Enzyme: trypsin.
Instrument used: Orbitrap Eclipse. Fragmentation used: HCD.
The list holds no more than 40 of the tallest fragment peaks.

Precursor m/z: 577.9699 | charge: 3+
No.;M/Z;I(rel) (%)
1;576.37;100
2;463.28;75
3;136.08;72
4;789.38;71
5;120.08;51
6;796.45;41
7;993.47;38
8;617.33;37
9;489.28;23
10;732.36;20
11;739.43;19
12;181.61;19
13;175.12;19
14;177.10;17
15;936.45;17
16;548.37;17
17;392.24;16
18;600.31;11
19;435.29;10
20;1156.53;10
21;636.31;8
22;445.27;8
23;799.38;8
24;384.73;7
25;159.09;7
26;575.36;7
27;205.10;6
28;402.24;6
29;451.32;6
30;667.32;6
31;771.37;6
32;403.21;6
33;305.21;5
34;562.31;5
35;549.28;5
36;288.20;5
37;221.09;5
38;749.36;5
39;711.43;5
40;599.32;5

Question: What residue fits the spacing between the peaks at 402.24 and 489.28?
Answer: The gap is 87.04, which matches serine (S), residue mass 87.03.

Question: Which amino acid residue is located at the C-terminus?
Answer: Arginine [R].

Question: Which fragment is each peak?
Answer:
175.12 → y1
288.20 → y2
402.24 → y3
489.28 → y4
617.33 → y5
732.36 → y6
789.38 → y7
936.45 → y8
993.47 → y9
1156.53 → y10
392.24 → b1
463.28 → b2
576.37 → b3
739.43 → b4
796.45 → b5
599.32 → y5-H2O
600.31 → y5-NH3
771.37 → y7-H2O
445.27 → b2-H2O
435.29 → a2
548.37 → a3
711.43 → a4
177.10 → int GF-CO
205.10 → int GF
221.09 → int YG
120.08 → imm(F)
136.08 → imm(Y)
305.21 → whole tag

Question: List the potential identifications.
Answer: (tmtpro)-SAIYGFGDQSNLR [firm]

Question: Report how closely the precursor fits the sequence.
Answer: The m/z calculates to 577.9710, so the error is -1.9 ppm.

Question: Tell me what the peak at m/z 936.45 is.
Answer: That's y8 at m/z 936.45, in other words the last 8 residues (FGDQSNLR), charge 1+.

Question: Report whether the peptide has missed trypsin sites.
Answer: Zero.

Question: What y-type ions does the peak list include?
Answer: y1, y2, y3, y4, y5, y6, y7, y8, y9 and y10.